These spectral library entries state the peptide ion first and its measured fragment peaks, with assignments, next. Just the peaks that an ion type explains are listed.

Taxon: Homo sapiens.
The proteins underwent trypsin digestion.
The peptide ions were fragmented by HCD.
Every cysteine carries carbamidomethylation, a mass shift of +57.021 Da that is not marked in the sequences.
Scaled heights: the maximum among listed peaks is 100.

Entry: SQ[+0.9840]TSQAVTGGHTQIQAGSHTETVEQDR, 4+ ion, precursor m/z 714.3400
-----
{101.072, 22%} imm Q
{102.056, 9%} imm E
{110.072, 17%} imm H
{175.120, 27%} y1
{189.088, 100%} a2
{199.073, 8%} b2-H2O
{201.125, 16%} VT internal
{216.099, 23%} SQ internal
{217.083, 100%} b2
{287.136, 13%} SQA internal
{299.137, 9%} TSQ-H2O internal
{300.121, 11%} b3-H2O
{317.148, 15%} TSQ internal
{318.131, 24%} b3
{387.152, 15%} b4-H2O
{388.184, 18%} TSQA internal
{515.212, 9%} b5-H2O
{557.763, 9%} y9^2+
{629.794, 9%} y11^2+
{646.318, 11%} y5
{665.308, 14%} y12^2+
{684.326, 20%} y19^3+
{710.088, 9%} p-NH3^4+
{718.009, 56%} y20^3+
{720.830, 15%} y13-NH3^2+
{747.367, 14%} y6
{751.033, 45%} y21^3+
{774.712, 80%} y22^3+
{785.880, 12%} y14^2+
{817.400, 21%} y23^3+
{846.407, 30%} y24^3+
{876.408, 20%} y7
{880.092, 37%} y25^3+
{900.436, 14%} y16^2+
{900.935, 21%} y16^2+ 13C
{968.963, 8%} y17^2+
{977.458, 25%} y8
{997.480, 14%} y18^2+
{1025.986, 28%} y19^2+
{1076.511, 44%} y20^2+
{1126.041, 13%} y21^2+
{1161.555, 13%} y22^2+
-----
How sure: probable, 85%
Other contenders: SQTSQ[+0.9840]AVTGGHTQIQAGSHTETVEQDR [unlikely, 15%]

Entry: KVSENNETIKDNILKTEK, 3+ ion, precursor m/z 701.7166
-----
{147.113, 11%} y1
{210.161, 3%} b2-H2O
{211.144, 5%} b2-NH3
{228.171, 8%} b2
{242.186, 3%} IK internal
{258.145, 7%} y2-H2O
{276.155, 6%} y2
{359.193, 3%} y3-H2O
{377.203, 22%} y3
{471.258, 3%} IKDN internal
{505.302, 10%} y4
{544.819, 10%} y9^2+
{618.381, 8%} y5
{629.818, 7%} b11^2+
{686.840, 2%} b12^2+
{695.714, 23%} p-H2O^3+
{696.042, 57%} p-NH3^3+
{743.379, 7%} b13^2+
{799.924, 5%} b14^2+
{801.362, 9%} b7
{830.442, 8%} y14^2+
{830.948, 10%} y14^2+ 13C
{845.506, 10%} y7
{863.973, 7%} b15^2+
{884.411, 8%} b8-H2O
{885.399, 3%} b8-NH3
{886.454, 3%} y15-NH3^2+
{894.972, 3%} y15^2+
{902.418, 9%} b8
{929.482, 13%} y16-H2O^2+
{929.970, 12%} y16-NH3^2+
{938.488, 100%} y16^2+
{960.537, 20%} y8
{970.498, 5%} b17-NH3^2+
{979.016, 10%} b17^2+
{979.520, 15%} y17-NH3^2+
{988.021, 44%} y17^2+
{997.484, 3%} b9-H2O
{998.477, 6%} b9-NH3
{1015.509, 12%} b9
{1088.626, 14%} y9
{1201.709, 5%} y10
{1302.771, 6%} y11
{1372.678, 3%} b12
-----
How sure: confident, 99%

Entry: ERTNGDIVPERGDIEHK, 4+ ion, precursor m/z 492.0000
-----
{102.055, 3%} a1
{110.071, 33%} imm H
{129.102, 11%} y1-H2O
{130.086, 7%} y1-NH3
{147.113, 8%} y1
{197.128, 4%} VP internal
{216.098, 2%} TN internal
{266.161, 9%} y2-H2O
{267.108, 3%} EH internal
{269.124, 2%} b2-NH3
{270.629, 2%} b5-H2O^2+
{284.172, 14%} y2
{286.152, 2%} b2
{337.148, 3%} b6^2+
{360.852, 5%} y9^3+
{483.233, 2%} b4-H2O
{501.240, 3%} b4
{526.298, 3%} y4
{531.769, 16%} y9-H2O^2+
{540.253, 4%} b5-H2O
{540.774, 70%} y9^2+
{555.252, 15%} PERGD internal
{558.262, 4%} b5
{581.304, 3%} y10-H2O^2+
{590.308, 11%} y10^2+
{646.850, 4%} y11^2+
{654.320, 3%} b12-NH3^2+
{655.277, 11%} b6-H2O
{656.263, 10%} b6-NH3
{668.336, 5%} PERGDI internal
{673.289, 100%} b6
{768.360, 4%} b7-H2O
{786.373, 37%} b7
{885.443, 2%} b8
{1080.542, 3%} y9
-----
How sure: confident, 99%